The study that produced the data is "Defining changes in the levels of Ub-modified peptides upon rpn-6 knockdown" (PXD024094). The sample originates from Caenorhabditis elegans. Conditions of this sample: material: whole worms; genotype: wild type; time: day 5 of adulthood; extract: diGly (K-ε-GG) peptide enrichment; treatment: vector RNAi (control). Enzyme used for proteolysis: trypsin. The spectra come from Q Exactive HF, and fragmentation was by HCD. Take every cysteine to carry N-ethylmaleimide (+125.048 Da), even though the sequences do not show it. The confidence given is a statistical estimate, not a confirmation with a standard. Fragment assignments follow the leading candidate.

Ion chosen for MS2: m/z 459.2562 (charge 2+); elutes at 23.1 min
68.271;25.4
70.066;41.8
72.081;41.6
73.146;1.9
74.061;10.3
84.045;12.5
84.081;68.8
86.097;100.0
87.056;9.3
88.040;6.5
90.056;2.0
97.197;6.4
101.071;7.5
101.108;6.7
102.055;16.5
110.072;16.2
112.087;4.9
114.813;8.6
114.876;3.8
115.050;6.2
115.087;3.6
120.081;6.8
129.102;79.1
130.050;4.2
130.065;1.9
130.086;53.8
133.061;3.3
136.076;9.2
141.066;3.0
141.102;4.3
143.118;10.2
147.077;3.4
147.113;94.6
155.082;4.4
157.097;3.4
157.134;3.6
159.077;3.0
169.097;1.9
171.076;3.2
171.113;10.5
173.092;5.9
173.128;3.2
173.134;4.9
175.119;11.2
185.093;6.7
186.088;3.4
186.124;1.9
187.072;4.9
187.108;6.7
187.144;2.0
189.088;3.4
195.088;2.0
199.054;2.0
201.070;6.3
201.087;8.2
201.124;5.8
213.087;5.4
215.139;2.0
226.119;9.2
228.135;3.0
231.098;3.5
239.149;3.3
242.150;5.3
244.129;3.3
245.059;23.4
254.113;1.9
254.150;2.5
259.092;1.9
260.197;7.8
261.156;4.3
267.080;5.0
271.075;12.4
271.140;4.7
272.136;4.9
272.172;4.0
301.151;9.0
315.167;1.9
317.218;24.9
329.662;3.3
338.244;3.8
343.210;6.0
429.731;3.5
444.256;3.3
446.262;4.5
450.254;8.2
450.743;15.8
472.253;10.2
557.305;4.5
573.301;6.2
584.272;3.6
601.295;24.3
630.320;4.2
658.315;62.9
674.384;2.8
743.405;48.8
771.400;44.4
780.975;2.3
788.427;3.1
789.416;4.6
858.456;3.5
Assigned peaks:
147.113: y1 +K
260.197: y2 +L
317.218: y3 +G
446.262: y4 +E
272.136: b2 +RD
472.253: b4 +TV
601.295: b5 +E
301.151: b5 2+
658.315: b6 +G
329.662: b6 2+
771.400: b7 +L
129.102: y1-H2O
130.086: y1-NH3
584.272: b5-NH3
444.256: a4
573.301: a5
630.320: a6
743.405: a7
450.254: p-H2O 2+
450.743: p-NH3 2+
143.118: GL-CO internal
159.077: EG-CO internal
171.113: GL internal
173.128: TV-CO internal
187.072: EG internal
201.124: TV internal
72.081: imm V
74.061: imm T
84.045: imm E-H2O
84.081: imm K-NH3
86.097: imm L/I
88.040: imm D
101.108: imm K
102.055: imm E
112.087: imm R-NH3
Ranking:
1. RDTVEGLK: 95%
Chemical formula: C38H68N12O14; Calculated mass: 916.4978 Da; Share of listed intensity explained: 68%; Cleavages seen: 5 of 7; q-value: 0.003; Organism: Caenorhabditis elegans; Measured neutral mass: 916.498 Da; Termini: one end was not made by the enzyme; Order not fixed by the main ion series: R1-D2, T3-V4